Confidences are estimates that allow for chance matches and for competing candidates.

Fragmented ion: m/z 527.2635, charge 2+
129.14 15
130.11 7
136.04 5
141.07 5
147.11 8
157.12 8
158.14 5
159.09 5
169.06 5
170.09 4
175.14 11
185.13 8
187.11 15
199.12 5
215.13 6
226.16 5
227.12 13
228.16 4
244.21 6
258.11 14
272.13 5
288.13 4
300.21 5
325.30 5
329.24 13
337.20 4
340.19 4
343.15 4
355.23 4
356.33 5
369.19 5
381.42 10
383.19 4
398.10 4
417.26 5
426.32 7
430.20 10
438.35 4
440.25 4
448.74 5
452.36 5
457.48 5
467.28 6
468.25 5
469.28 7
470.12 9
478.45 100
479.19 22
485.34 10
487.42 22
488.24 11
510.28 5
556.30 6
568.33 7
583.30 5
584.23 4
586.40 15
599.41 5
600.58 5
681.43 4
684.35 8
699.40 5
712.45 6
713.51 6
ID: GGAGLSLRS[+79.9663]R (95%)
Mods: phosphorylation on S9
Formula: C39H73N16O16P
Monoisotopic mass: 1052.5128 Da
Error: -0.3 ppm
Cleavages seen: 5 of 9
Neutral mass: 1052.512 Da
Order not fixed by the main ion series: A3-L5, S6-L7
Annotation:
157.12: y1-H2O
175.14: y1
215.13: a4
244.21: y2-H3PO4
356.33: b5
470.12: y8²⁺
478.45: parent-H3PO4²⁺
556.30: b7
712.45: b8

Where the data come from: The material is from Mus musculus. MS used: Orbitrap Fusion Lumos. Fragments were measured at unit resolution, so match them within 0.5 m/z.